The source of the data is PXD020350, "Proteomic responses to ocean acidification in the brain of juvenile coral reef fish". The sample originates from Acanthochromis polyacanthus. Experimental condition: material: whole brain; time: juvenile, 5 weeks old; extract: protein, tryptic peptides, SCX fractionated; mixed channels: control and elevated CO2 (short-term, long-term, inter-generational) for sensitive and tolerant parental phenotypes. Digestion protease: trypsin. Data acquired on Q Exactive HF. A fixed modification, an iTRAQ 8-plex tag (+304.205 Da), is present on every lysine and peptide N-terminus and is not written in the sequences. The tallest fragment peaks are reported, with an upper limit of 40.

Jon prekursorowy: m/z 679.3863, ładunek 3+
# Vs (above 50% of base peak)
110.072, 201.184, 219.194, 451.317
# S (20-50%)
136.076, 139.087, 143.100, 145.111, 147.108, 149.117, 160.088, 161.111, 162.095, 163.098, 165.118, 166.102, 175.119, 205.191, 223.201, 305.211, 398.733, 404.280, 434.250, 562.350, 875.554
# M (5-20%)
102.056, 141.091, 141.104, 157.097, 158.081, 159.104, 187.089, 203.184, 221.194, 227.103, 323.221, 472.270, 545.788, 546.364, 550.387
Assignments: 451.317 y1 | 550.387 y2 | 875.554 y5 | 404.280 b1 | 562.350 b3 | 398.733 b5^2 | 472.270 b6^2 | 545.788 b7^2 | 102.056 imm. E | 110.072 imm. H | 305.211 intact tag
Candidate peptides:
- VGTPHFM[+15.9949]APEVVK | 0.99
Formula: C79[13C]14H150N22[15N]2O24S
Theoretical neutral mass: 2035.1386 Da
Precursor mass error: -0.7 ppm
Share of listed intensity explained: 27%
Measured neutral mass: 2035.137 Da